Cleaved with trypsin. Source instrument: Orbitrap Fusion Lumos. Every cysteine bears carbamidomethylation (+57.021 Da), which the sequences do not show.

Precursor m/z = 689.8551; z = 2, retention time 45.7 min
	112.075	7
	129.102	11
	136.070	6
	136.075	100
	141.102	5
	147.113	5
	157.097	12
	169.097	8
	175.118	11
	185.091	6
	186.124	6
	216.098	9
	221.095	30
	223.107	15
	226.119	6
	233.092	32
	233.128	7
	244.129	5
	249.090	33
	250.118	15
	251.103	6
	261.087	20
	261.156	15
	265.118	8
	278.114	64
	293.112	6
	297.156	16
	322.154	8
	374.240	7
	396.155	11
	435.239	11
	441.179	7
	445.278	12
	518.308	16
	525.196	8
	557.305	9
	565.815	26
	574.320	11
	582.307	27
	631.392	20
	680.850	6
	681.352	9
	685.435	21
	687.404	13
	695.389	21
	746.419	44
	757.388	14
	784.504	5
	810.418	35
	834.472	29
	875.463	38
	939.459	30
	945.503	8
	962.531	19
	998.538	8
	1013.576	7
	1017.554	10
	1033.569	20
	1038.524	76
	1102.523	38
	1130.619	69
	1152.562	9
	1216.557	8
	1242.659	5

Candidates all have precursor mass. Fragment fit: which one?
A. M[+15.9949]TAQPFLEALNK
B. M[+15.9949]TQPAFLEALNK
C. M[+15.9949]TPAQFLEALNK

M[+15.9949]TPAQFLEALNK, labeled C.

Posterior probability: 0.99
Labelled peaks: 1130.619 (y10+); 249.090 (b2+); 221.095 (a2+); 834.472 (y7+); 565.815 (y10++); 1033.569 (y9+); 962.531 (y8+); 297.156 (internal PAQ); 261.156 (y2+); 687.404 (y6+); 445.278 (y4+); 129.102 (y1-H2O+); 574.320 (y5+); 681.352 (prec-H2O++ M+1); 557.305 (y10-NH3++); 945.503 (y8-NH3+); 374.240 (y3+); 680.850 (prec-H2O++); 185.091 (b2-CH4SO+); 147.113 (y1+); 244.129 (y2-NH3+)